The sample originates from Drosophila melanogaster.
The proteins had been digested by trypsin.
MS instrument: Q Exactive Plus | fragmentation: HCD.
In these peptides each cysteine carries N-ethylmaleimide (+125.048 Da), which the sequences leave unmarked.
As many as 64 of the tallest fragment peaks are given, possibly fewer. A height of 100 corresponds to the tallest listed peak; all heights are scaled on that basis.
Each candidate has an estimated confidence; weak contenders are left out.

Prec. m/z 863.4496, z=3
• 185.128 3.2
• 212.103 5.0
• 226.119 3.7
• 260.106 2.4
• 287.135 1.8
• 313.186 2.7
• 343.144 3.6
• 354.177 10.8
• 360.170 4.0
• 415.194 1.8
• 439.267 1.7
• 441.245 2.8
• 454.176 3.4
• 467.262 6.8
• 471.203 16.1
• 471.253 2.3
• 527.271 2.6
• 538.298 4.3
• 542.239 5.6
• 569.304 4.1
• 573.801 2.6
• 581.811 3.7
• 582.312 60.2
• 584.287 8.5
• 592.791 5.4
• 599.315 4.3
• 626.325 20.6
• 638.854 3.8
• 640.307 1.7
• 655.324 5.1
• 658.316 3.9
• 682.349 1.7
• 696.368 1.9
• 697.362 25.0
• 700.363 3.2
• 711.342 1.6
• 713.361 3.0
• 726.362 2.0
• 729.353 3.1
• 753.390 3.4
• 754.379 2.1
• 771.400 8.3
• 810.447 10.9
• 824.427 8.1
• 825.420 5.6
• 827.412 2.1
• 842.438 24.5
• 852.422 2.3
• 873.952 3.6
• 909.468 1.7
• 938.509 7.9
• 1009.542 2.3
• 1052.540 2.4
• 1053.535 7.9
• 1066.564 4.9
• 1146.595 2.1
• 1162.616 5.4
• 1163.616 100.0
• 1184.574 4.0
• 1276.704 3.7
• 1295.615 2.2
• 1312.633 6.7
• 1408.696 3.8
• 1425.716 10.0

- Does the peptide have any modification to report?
  Yes. Mods: a heavy SILAC label on R26.

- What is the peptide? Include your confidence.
  AITGQQTAAPNMQIPGAQIAGGAQQR[+10.0083]
Estimated probability: 0.99
Other possibilities: n/a

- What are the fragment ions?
  1163.616 is y12, 582.312 is y12++, 697.362 is y7, 842.438 is b9, 626.325 is y6, 471.203 is int(PNMQ), 810.447 is y8, 354.177 is int(AAPN), 1425.716 is b14, 584.287 is int(PNMQI), 771.400 is b8, 824.427 is b9-H2O, 938.509 is y9, 1053.535 is b11, 467.262 is int(PGAQI), 1312.633 is b13, 825.420 is y16++, 212.103 is int(PN), 1066.564 is y11, 599.315 is b6, 538.298 is int(PGAQIA), 569.304 is y5, 1184.574 is b12, 638.854 is y13++, 1408.696 is b14-NH3, 1276.704 is y13, 226.119 is int(PGA), 873.952 is y17++, 343.144 is int(PNM), 753.390 is b8-H2O, 185.128 is b2, 700.363 is b7, 441.245 is y3, 313.186 is y2, 573.801 is y12-NH3++, 260.106 is int(MQ), 471.253 is b5, 1009.542 is y10, 1295.615 is b13-NH3, 1146.595 is y12-NH3, 754.379 is b8-NH3, 415.194 is int(TGQQ), 287.135 is int(TGQ), 682.349 is b7-H2O, 909.468 is y18++

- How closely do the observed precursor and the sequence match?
  Theoretical m/z = 863.4461, thus error = +4.1 ppm.

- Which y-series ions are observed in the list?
  y2, y3, y5, y6, y7, y8, y9, y10, y11, y12, y13, y16, y17 and y18.